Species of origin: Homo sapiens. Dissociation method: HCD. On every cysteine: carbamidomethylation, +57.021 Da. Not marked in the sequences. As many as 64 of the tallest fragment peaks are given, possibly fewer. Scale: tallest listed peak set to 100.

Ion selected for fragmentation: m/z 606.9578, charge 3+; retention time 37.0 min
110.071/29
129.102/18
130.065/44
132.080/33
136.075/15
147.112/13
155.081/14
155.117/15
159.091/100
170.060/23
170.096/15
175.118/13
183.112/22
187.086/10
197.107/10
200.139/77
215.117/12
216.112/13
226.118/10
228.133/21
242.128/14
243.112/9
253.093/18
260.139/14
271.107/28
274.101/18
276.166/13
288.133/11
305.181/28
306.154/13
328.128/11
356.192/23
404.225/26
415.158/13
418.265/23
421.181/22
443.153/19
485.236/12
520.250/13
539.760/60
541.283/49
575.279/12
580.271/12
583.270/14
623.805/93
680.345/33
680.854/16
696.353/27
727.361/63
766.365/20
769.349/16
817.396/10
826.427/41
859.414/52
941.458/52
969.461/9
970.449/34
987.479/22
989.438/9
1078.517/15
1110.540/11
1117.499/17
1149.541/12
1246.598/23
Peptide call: WTGDIPAHDVWHQTR [99%]
Monoisotopic mass: 1817.8598 Da; Error: -4.5 ppm; Intensity explained: 49%; Source protein: Sphingomyelin phosphodiesterase (SMPD1, P17405); Protein's organism: Homo sapiens; Measured neutral mass: 1817.852 Da; Residues the ladder does not order: W1-T2, G3-D4
Matched peaks:
110.071/29 [Imm-H]
129.102/18 [unassigned]
130.065/44 [unassigned]
132.080/33 [unassigned]
136.075/15 [unassigned]
147.112/13 [unassigned]
155.081/14 [unassigned]
155.117/15 [unassigned]
159.091/100 [Imm-W]
170.060/23 [unassigned]
170.096/15 [unassigned]
175.118/13 [y1]
183.112/22 [unassigned]
187.086/10 [unassigned]
197.107/10 [unassigned]
200.139/77 [unassigned]
215.117/12 [unassigned]
216.112/13 [unassigned]
226.118/10 [unassigned]
228.133/21 [unassigned]
242.128/14 [unassigned]
243.112/9 [unassigned]
253.093/18 [int. HD]
260.139/14 [a2]
271.107/28 [unassigned]
274.101/18 [int. TGD]
276.166/13 [y2]
288.133/11 [b2]
305.181/28 [unassigned]
306.154/13 [int. PAH]
328.128/11 [unassigned]
356.192/23 [unassigned]
404.225/26 [y3]
415.158/13 [unassigned]
418.265/23 [unassigned]
421.181/22 [int. PAHD]
443.153/19 [unassigned]
485.236/12 [unassigned]
520.250/13 [int. PAHDV]
539.760/60 [y8^2+]
541.283/49 [y4]
575.279/12 [y9^2+]
580.271/12 [unassigned]
583.270/14 [unassigned]
623.805/93 [y10^2+]
680.345/33 [y11^2+]
680.854/16 [unassigned]
696.353/27 [unassigned]
727.361/63 [y5]
766.365/20 [y13^2+]
769.349/16 [unassigned]
817.396/10 [unassigned]
826.427/41 [y6]
859.414/52 [unassigned]
941.458/52 [y7]
969.461/9 [unassigned]
970.449/34 [unassigned]
987.479/22 [unassigned]
989.438/9 [unassigned]
1078.517/15 [y8]
1110.540/11 [unassigned]
1117.499/17 [unassigned]
1149.541/12 [y9]
1246.598/23 [y10]
Another precursor seems to contribute: PGAGYWGEYSK/2 at m/z 607.77, with y1 147.112, b2 155.081, b3 226.118, y5 583.270, y6 769.349, y8 989.438